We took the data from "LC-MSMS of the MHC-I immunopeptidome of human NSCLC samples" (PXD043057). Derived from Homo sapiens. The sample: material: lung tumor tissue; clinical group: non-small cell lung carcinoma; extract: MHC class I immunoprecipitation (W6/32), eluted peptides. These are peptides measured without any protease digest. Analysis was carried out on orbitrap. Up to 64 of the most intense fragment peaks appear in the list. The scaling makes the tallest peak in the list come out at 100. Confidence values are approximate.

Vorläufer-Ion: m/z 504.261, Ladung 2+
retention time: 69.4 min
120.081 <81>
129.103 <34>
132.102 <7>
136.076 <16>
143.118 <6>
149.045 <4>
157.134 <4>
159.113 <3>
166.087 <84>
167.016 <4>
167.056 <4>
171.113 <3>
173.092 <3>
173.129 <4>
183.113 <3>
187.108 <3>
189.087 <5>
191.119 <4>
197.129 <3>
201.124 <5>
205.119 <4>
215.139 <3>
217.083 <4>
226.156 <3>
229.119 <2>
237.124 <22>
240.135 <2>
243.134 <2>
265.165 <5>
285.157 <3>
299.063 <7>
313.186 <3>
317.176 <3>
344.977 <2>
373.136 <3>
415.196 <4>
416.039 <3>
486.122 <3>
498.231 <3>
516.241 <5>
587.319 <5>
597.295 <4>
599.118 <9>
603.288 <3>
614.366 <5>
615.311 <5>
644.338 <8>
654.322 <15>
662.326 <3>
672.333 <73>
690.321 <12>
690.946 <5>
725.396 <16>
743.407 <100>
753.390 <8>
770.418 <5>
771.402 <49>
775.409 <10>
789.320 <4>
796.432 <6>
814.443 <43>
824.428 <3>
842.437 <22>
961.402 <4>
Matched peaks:
166.087 y1
237.124 y2
415.196 b3
516.241 b4
615.311 b5
672.333 b6
771.402 b7
842.437 b8
498.231 b4-H2O
597.295 b5-H2O
654.322 b6-H2O
753.390 b7-H2O
824.428 b8-H2O
587.319 a5
644.338 a6
743.407 a7
814.443 a8
143.118 internal VA-CO
171.113 internal VA
173.129 internal TV-CO
183.113 internal TV-H2O
201.124 internal TV
120.081 immonium F
Putative peptide: EERTVGVAF (0.99)
Modified residues: none; Elemental formula: C44H70N12O15; Theoretical neutral mass: 1006.5084 Da; Bond coverage: 6 of 8; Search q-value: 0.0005; From protein: Activating molecule in BECN1-regulated autophagy protein 1 (AMBRA1, Q9C0C7); Residues: 642-650; Observed mass: 1006.507 Da